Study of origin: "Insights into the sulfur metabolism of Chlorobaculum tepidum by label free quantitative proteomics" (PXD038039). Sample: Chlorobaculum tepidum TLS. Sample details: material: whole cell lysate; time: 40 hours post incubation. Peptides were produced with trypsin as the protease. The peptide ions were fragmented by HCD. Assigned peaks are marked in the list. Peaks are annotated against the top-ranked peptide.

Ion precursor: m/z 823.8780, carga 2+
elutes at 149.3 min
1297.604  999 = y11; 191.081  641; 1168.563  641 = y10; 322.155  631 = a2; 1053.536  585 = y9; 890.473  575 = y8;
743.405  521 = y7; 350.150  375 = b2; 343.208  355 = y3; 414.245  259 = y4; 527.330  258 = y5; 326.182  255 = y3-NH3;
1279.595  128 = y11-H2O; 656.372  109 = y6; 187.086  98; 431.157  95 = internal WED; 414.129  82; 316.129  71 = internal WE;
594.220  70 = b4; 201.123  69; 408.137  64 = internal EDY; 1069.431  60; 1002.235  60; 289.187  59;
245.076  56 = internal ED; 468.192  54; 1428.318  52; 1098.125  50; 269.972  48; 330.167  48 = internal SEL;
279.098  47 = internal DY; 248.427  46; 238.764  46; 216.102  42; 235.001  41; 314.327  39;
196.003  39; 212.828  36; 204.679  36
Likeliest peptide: YWEDYFSELAPAR
Conf.: very high
Calculated monoisotopic mass: 1645.7413 Da
Intensity explained: 79%
Protein match: Transcriptional regulator, MerR family (CT1500, Q8KCC3)
Residues: 28-40
Protein's organism: Chlorobaculum tepidum
Observed mass: 1645.741 Da
Order not fixed by the main ion series: Y1-W2, P11-R13